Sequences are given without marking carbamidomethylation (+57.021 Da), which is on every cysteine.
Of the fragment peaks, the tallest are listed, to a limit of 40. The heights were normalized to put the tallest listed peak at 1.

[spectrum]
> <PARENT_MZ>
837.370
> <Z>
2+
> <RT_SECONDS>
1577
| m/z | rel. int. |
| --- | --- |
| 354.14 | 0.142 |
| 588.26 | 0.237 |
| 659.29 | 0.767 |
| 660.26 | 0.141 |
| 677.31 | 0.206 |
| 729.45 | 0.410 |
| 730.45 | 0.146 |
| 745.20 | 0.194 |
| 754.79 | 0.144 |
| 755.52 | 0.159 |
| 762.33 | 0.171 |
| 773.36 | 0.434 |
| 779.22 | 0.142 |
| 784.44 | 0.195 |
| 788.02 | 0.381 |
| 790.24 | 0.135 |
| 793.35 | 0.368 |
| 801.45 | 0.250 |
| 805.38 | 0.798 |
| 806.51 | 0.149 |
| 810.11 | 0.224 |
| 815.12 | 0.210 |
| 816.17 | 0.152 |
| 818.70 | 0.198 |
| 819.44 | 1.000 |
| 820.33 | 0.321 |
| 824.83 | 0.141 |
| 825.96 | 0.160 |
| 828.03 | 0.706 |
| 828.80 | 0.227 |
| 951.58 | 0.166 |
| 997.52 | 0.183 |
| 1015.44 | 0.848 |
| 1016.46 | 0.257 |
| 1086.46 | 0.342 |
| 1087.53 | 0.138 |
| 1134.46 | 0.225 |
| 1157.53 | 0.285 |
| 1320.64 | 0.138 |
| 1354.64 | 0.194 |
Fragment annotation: y6 677.31, y7 +L 790.24, y9 +PQ 1015.44, y10 +A 1086.46, y11 +A 1157.53, y12 +Y 1320.64, y13++ +H 729.45, b3 +SEH 354.14, b5 +YA 588.26, b6 +A 659.29, b9 +PQL 997.52, b10 +H 1134.46, b12 +GY 1354.64, parent-H2O++ 828.03, b6 M+1 660.26, y9 M+1 1016.46, y10 M+1 1087.53
Rank 1: SEHYAAPQLHGYGPM[Oxidation] (confidence 99%)
Formula: C74H104N20O23S
Monoisotopic mass: 1672.7304 Da
Neutral mass: 1672.725 Da

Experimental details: Sample conditions: run type: standard; material: synthetic tryptic peptide pool. The fragmentation method was CID, and the measurements were made on Orbitrap Fusion ETD. Low-resolution MS/MS; allow 0.5 m/z on fragment masses. Material: synthetic peptides.